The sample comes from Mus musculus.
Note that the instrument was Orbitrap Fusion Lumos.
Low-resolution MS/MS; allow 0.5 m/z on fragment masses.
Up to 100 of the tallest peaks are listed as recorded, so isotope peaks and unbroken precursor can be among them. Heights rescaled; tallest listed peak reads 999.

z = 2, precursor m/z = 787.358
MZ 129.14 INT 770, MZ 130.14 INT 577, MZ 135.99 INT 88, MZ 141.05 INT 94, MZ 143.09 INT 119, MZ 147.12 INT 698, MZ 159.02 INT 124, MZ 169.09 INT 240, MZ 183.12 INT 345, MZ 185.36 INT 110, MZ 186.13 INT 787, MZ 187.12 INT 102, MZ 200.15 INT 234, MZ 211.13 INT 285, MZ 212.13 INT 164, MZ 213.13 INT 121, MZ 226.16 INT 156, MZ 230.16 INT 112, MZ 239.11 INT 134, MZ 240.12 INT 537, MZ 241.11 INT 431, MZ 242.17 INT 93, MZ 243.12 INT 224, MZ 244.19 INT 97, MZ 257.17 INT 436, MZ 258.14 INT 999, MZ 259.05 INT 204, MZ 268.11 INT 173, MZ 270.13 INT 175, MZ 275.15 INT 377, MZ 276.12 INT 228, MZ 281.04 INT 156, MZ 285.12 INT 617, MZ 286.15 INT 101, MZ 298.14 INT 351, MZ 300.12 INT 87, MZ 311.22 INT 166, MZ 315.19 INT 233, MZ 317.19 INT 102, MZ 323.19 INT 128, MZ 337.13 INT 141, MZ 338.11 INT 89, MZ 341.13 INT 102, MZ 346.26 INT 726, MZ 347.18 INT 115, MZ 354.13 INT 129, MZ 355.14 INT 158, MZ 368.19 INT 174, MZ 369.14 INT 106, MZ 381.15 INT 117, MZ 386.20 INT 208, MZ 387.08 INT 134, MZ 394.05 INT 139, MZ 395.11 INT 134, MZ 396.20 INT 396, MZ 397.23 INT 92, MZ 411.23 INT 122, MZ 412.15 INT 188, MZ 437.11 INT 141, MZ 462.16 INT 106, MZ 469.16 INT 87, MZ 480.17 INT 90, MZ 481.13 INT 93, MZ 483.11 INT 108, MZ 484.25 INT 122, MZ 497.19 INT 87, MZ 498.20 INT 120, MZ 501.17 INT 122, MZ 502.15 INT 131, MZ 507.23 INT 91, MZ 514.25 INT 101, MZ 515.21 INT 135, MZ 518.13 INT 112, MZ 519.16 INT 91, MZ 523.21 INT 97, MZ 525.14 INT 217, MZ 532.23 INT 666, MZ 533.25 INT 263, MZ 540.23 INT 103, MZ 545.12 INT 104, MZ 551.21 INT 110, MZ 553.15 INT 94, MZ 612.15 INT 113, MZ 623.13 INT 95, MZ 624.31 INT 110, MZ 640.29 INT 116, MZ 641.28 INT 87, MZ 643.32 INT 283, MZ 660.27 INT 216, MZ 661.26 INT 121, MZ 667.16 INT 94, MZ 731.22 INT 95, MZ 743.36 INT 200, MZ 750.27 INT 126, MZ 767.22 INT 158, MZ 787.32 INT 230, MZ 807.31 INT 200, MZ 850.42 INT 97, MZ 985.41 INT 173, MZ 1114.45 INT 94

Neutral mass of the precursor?
Evaluating 2 × (m/z − 1.00728) gives 1572.701 Da.

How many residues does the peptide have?
13 residues long.

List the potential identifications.
- [-17.0265]-QVGQENQM[+15.9949]QWAQK - 0.99

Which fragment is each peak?
129.14 y1-H2O, 147.12 y1, 159.02 imm W, 183.12 a2, 211.13 b2, 240.12 a3, 257.17 y2-H2O, 268.11 b3, 275.15 y2, 346.26 y3, 368.19 a4, 396.20 b4, 397.23 b4 13C, 497.19 a5, 507.23 b5-H2O, 514.25 y4-H2O, 525.14 b5, 532.23 y4, 533.25 y4 13C, 643.32 y5-NH3, 660.27 y5, 661.26 y5 13C, 750.27 b7-NH3, 807.31 y6